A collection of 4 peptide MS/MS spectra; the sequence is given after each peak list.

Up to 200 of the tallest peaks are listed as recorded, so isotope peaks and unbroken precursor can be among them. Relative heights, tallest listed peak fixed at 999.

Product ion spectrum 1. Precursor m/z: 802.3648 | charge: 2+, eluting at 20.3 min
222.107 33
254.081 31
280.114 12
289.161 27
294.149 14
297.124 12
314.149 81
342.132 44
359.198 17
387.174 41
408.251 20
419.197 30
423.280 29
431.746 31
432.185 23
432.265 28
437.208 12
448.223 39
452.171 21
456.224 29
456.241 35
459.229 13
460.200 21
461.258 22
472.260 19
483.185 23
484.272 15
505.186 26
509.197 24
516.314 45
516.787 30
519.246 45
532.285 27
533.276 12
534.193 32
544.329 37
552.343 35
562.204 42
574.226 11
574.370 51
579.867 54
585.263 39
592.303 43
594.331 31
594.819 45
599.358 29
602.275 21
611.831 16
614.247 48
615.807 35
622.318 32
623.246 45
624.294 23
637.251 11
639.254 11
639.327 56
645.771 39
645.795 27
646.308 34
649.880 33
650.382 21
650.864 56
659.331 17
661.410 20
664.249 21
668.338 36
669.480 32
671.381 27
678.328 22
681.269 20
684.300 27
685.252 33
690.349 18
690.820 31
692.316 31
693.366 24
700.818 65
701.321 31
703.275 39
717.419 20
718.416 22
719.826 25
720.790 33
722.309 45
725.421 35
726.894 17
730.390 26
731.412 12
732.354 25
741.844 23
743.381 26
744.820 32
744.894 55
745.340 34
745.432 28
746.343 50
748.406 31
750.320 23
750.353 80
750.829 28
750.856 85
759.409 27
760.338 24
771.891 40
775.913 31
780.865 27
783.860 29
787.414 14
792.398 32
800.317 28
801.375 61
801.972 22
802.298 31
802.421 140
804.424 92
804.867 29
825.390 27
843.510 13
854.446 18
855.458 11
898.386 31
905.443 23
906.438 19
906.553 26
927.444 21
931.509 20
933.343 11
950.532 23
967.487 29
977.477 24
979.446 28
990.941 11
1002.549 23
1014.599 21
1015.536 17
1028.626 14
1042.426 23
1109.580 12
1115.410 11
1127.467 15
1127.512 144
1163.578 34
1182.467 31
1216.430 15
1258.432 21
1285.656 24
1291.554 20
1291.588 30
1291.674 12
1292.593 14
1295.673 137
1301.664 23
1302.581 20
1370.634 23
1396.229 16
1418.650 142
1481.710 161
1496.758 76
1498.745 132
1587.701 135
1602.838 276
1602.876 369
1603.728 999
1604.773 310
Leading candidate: NAQYC(cam)YDDADLKK
Estimated confidence: fairly high, 90%
Modified residues: carbamidomethylation on C5; Precursor mass error: +10.4 ppm; Share of listed intensity explained: 25%; Neutral mass: 1602.715 Da; Stretches of unproven order: A9-D10, L11-K13
Annotated peaks: {"574.37": "y5", "804.42": "y7", "967.49": "y8", "1127.51": "y9", "645.80": "y10++", "1418.65": "y11", "745.34": "y12++", "314.15": "b3", "637.25": "b5", "800.32": "b6", "1216.43": "b10", "671.38": "y6-H2O", "700.82": "y11-H2O++", "297.12": "b3-NH3", "720.79": "b12-NH3++", "1603.73": "p", "701.32": "y11-H2O++ isotope"}

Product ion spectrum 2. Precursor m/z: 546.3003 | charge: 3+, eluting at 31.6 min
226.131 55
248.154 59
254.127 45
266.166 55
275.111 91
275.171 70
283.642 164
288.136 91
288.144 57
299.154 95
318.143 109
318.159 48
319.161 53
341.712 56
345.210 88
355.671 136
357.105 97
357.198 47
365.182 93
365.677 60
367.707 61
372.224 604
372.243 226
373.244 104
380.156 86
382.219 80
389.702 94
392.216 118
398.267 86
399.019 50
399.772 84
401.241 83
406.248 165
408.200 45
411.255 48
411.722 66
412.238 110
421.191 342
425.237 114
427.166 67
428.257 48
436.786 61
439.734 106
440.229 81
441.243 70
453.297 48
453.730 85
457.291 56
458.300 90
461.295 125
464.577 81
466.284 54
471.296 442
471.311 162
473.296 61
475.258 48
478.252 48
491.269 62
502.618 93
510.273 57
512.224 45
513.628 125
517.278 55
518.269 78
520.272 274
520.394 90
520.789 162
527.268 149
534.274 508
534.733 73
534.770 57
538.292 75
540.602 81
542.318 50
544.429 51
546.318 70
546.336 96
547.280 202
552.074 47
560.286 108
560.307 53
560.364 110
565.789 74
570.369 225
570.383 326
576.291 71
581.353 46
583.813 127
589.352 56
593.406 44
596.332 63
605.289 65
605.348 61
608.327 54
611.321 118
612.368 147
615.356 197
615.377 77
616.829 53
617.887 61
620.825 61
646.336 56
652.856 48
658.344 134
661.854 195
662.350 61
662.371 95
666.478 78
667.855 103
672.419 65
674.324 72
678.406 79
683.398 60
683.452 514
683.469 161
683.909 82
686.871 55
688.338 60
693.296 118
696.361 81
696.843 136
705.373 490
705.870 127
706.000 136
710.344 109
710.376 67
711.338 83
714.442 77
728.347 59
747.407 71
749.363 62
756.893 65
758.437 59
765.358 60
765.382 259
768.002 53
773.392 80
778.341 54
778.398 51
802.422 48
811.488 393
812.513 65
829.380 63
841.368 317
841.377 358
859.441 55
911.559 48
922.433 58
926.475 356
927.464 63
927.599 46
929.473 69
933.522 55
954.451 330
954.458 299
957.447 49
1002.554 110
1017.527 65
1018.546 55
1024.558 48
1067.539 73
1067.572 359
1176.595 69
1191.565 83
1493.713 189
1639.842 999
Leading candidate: SGHKQGDMLLVVPAGK
Estimated confidence: fairly high, 90%
Modified residues: none; Precursor mass error: +1.5 ppm; Share of listed intensity explained: 22%; Neutral mass: 1635.879 Da; Stretches of unproven order: S1-H3, K4-D7, A14-K16
Annotated peaks: {"275.17": "y3", "372.22": "y4", "471.30": "y5", "570.37": "y6", "683.45": "y7", "678.41": "y13++", "355.67": "b7++", "841.37": "b8", "421.19": "b8++", "954.45": "b9", "1067.54": "b10", "534.27": "b10++", "583.81": "b11++", "605.35": "y12-H2O++", "520.27": "b5-H2O", "693.30": "b7-NH3", "254.13": "a3", "457.29": "int MLLV"}

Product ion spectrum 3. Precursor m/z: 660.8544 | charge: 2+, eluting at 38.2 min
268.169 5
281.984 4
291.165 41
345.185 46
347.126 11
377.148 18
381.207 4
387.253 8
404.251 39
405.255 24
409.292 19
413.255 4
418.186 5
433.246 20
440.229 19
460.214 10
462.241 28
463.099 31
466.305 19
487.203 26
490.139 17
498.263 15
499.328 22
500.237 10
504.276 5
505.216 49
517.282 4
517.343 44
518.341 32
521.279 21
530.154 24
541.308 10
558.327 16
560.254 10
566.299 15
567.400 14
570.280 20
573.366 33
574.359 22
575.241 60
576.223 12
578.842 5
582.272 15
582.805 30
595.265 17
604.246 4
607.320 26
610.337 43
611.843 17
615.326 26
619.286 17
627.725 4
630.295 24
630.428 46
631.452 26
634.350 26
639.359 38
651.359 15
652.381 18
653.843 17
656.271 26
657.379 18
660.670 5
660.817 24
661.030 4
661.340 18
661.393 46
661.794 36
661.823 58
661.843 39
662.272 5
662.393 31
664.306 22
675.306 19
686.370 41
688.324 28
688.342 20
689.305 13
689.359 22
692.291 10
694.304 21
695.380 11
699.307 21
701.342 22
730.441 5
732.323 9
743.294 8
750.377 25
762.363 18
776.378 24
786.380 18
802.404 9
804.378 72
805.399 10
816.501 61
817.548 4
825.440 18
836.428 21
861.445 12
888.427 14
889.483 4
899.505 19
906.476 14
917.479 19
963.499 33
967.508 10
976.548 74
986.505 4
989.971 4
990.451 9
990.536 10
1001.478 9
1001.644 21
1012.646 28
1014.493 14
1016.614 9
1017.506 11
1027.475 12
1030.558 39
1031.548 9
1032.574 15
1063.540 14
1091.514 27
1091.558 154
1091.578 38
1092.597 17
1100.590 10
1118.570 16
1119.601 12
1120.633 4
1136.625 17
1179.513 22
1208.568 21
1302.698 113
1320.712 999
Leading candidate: TKDC(cam)WLIISGK
Estimated confidence: high, 99%
Modified residues: carbamidomethylation on C4; Precursor mass error: +2.6 ppm; Share of listed intensity explained: 45%; Neutral mass: 1319.694 Da; Stretches of unproven order: S9-K11
Annotated peaks: {"291.17": "y3", "404.25": "y4", "517.34": "y5", "630.43": "y6", "816.50": "y7", "976.55": "y8", "1091.56": "y9", "610.34": "y10++", "345.19": "b3", "505.22": "b4", "804.38": "b6", "917.48": "b7", "1030.56": "b8", "499.33": "y5-H2O", "487.20": "b4-H2O", "786.38": "b6-H2O", "1320.71": "p"}

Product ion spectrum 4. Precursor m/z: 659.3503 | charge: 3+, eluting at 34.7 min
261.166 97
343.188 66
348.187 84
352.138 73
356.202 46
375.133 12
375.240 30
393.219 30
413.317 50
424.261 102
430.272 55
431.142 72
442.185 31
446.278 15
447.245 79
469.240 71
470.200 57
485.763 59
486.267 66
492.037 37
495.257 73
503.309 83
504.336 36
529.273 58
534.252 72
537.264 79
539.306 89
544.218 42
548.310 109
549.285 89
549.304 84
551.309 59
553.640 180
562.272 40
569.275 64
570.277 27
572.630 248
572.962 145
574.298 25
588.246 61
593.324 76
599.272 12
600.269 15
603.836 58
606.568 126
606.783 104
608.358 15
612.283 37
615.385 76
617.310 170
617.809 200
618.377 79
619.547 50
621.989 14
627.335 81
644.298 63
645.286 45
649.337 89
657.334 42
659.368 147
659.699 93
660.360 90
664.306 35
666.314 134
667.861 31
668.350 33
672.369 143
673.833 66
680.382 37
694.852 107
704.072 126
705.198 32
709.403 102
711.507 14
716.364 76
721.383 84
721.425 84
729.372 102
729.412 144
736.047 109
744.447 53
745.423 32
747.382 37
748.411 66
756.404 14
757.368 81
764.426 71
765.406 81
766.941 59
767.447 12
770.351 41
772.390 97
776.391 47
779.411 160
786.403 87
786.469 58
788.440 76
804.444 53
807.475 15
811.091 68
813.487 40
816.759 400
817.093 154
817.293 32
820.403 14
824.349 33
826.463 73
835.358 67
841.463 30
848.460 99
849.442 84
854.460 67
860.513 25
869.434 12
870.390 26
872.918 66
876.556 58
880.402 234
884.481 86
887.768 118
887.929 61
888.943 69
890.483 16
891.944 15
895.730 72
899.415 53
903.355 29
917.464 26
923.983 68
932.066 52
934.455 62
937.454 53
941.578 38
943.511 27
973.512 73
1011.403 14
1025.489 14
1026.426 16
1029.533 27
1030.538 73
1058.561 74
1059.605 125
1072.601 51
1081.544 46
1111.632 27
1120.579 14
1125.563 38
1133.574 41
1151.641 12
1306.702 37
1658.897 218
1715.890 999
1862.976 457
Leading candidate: IFSGDIHFPDKTDKISR
Estimated confidence: fairly high, 90%
Modified residues: none; Precursor mass error: +6.4 ppm; Share of listed intensity explained: 20%; Neutral mass: 1975.029 Da; Stretches of unproven order: D5-I6, P9-D10, K11-T12, D13-K14, I15-R17
Annotated peaks: {"375.24": "y3", "618.38": "y5", "424.26": "y7++", "1059.61": "y9", "603.84": "y10++", "672.37": "y11++", "786.40": "y13++", "1715.89": "y15", "1862.98": "y16", "261.17": "b2", "348.19": "b3", "917.46": "b8", "849.44": "b15-NH3++"}

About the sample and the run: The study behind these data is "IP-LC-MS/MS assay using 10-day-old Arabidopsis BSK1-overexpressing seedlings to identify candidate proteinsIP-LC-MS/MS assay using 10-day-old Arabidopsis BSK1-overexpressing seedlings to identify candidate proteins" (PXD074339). The sample was obtained from Arabidopsis thaliana. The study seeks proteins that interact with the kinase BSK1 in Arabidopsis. Experimental condition: material: seedlings; time: 10 days; extract: anti-GFP immunoprecipitation. Digestion was done with trypsin. Spectra were acquired by CID fragmentation; the instrument was timsTOF Pro.